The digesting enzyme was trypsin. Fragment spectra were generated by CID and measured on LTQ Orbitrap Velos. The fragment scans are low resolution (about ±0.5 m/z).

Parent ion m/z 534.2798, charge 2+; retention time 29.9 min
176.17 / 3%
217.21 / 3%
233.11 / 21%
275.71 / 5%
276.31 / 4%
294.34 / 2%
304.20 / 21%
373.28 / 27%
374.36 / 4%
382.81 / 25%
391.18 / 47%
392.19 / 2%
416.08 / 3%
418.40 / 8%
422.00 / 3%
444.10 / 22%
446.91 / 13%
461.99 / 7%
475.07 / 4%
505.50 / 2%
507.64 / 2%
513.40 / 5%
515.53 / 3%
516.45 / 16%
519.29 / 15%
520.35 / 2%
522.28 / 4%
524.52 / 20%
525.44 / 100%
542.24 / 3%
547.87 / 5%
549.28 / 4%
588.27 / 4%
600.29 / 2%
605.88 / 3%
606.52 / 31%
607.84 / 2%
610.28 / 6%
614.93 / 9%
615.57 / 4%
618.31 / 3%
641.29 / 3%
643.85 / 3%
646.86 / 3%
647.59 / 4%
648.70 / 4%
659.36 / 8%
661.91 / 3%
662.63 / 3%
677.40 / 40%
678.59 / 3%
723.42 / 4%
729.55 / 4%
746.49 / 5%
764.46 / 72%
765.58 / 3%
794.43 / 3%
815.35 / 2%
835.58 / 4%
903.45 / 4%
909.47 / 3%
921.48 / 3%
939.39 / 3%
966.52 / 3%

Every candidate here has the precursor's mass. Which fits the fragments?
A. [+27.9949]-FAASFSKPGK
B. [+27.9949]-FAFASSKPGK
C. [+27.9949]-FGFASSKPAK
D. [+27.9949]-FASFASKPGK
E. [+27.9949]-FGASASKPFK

Option: E; peptide: [+27.9949]-FGASASKPFK. Matched fragment ions of the b and y series: 4 for A, 4 for B, 6 for C, 5 for D and 16 for E.

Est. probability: 0.90
Annotation:
176.17	b1
233.11	b2
294.34	y2
304.20	b3
373.28	y3-H2O or b4-H2O
382.81	y7++
391.18	b4 or y3
418.40	y8++
444.10	b5-H2O
446.91	y9++
519.29	y4
520.35	y4 isotope
525.44	precursor-H2O++
549.28	b6
588.27	y5-H2O
606.52	y5
677.40	y6
678.59	y6 isotope
764.46	y7
765.58	y7 isotope
835.58	y8
903.45	b9-H2O
921.48	b9